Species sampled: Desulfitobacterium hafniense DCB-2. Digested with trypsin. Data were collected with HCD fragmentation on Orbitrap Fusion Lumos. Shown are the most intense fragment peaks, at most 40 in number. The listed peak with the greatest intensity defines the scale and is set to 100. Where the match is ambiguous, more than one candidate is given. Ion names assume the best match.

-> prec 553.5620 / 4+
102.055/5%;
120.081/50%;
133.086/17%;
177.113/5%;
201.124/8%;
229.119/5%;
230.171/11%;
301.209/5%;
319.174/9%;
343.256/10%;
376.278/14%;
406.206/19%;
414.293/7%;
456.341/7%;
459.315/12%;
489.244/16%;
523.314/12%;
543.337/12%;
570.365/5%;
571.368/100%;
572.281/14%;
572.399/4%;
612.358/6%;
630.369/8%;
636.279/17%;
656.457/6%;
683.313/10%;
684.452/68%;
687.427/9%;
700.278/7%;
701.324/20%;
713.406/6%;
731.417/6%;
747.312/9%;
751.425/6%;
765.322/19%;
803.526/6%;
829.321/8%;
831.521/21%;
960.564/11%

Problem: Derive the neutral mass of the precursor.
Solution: 2210.219 Da, where the mass equals 4 times (m/z − 1.00728).

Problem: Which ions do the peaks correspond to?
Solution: 376.278 -> y1; 459.315 -> y2-CH4SO; 543.337 -> b3; 523.314 -> y2; 960.564 -> y6-NH3; 230.171 -> intact tag; 687.427 -> y4-CH4SO; 630.369 -> b4; 414.293 -> b2; 612.358 -> b4-H2O; 731.417 -> b5; 751.425 -> y4; 713.406 -> b5-H2O; 102.055 -> imm. E; 301.209 -> b1; 572.399 -> y3-CH4SO

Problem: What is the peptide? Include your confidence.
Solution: (+229.16)-ALESTTSSLDLLDIM(+15.99)K(+229.16) [99%]

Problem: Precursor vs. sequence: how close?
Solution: Computed m/z 553.5603, giving +3.0 ppm error.

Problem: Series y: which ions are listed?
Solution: y1, y2 and y4.

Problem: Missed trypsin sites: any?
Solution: No, none.